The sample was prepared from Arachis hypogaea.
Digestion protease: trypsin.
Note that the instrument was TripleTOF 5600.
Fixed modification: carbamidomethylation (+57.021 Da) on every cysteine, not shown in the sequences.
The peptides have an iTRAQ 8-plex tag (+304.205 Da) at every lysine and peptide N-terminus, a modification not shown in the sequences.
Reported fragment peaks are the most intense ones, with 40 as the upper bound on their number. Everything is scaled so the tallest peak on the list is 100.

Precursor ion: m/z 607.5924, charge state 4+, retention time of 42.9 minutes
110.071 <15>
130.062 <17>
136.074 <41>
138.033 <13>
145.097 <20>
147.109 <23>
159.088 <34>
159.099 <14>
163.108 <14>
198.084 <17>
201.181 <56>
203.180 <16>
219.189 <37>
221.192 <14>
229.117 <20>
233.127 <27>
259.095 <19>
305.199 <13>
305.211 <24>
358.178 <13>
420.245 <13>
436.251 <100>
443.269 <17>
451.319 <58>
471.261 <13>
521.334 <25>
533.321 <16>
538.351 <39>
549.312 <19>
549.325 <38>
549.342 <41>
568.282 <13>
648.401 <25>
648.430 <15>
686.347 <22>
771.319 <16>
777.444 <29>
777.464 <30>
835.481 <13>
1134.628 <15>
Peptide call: MLVEPPYINTIQWSK
Match confidence: 99%
Molecular formula: C99[13C]14H179N25[15N]2O29S; Error: -3.6 ppm; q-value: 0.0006; Precursor neutral mass: 2426.340 Da
What each peak is:
436.251	b_1
451.319	y_1
136.074	imm. Y
549.342	b_2
538.351	y_2
777.444	b_4
648.401	b_3
521.334	a_2
305.211	tag ion
1134.628	b_7
471.261	internal PPYI
358.178	internal PPY